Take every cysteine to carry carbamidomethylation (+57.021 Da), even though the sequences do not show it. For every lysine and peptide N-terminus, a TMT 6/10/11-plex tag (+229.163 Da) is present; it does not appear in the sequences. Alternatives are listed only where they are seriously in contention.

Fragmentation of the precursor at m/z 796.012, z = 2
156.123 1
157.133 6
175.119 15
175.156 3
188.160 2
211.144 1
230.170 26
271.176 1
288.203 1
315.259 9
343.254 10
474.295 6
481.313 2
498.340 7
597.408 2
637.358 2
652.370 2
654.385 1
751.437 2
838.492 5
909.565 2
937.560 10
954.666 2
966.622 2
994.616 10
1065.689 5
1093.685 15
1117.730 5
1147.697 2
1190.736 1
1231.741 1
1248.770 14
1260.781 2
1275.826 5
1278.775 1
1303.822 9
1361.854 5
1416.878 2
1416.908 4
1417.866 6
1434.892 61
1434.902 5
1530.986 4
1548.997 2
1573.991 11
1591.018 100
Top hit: IMYKVPLIR (high)
PTMs: only the fixed ones; Molecular formula: C70[13C]8H133N15[15N]2O15S; Matched intensity: 66%; Cleavages seen: 8 of 8; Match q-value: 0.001; Observed mass: 1590.009 Da; Stretches of unproven order: none
Peaks accounted for:
- 1591.018: precursor
- 230.170: intact tag
- 175.119: y1
- 1093.685: b5
- 1248.770: y8
- 994.616: b4
- 343.254: b1
- 1303.822: b7
- 315.259: a1
- 498.340: y4
- 474.295: b2
- 1117.730: y7
- 1065.689: a5
- 1275.826: a7
- 1416.908: b8
- 597.408: y5
- 637.358: b3
- 481.313: y4-NH3
- 954.666: y6
- 751.437: internal MYKV
- 966.622: a4
- 652.370: internal MYK
- 288.203: y2
- 271.176: y2-NH3
- 1190.736: b6
- 1231.741: y8-NH3

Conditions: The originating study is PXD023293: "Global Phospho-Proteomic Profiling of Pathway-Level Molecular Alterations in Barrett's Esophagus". Sample: Homo sapiens. Recorded for this sample: material: esophageal biopsy; multiplexed: Barrett's esophagus, paired adjacent normal and non-Barrett's control biopsies. The proteins underwent trypsin digestion. Data acquired on Q Exactive HF-X. Charge deconvolution was applied to those fragments whose charge was readable.